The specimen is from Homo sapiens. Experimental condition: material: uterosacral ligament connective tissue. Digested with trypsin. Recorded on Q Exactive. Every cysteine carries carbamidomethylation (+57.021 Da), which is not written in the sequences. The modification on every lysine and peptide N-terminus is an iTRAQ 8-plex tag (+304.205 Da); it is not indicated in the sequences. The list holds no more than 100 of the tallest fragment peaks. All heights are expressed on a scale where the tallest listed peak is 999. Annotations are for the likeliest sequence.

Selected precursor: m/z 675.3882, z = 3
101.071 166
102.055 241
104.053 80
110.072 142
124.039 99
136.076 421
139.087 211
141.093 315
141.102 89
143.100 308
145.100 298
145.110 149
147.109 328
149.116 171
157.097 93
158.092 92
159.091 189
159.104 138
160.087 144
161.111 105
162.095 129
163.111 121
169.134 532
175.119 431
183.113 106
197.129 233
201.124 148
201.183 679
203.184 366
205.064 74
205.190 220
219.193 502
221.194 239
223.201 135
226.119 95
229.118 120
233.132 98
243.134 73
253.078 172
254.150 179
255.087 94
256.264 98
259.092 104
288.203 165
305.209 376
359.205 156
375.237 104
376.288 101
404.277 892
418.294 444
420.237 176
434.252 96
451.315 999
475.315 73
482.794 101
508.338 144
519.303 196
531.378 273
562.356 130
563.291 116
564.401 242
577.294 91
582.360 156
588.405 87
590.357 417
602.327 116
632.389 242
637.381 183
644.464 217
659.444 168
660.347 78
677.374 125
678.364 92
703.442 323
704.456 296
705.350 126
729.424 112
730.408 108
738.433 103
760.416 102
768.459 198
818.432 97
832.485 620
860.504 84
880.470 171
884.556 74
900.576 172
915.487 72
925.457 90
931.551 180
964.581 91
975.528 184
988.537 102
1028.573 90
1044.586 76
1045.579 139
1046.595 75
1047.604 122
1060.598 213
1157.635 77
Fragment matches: 451.315 -> y1, 564.401 -> y2, 768.459 -> y4, 964.581 -> y6, 482.794 -> y6++, 404.277 -> b1, 590.357 -> b2, 703.442 -> b3, 832.485 -> b4, 931.551 -> b5, 1060.598 -> b6, 1157.635 -> b7, 704.456 -> y4-CH4SO, 900.576 -> y6-CH4SO, 376.288 -> a1, 562.356 -> a2, 254.150 -> internal PVG, 102.055 -> imm(E), 104.053 -> imm(M), 159.091 -> imm(W), 305.209 -> intact tag
Assignment: VWLEVEPVGM(ox)LK
Certainty: 90%
Chemical formula: C80[13C]14H154N20[15N]2O24S
Error: -10.4 ppm
Bonds covered: 10 of 11
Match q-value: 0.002
Protein's organism: Homo sapiens
Neutral mass: 2023.143 Da
Order taken from the database: G9-M10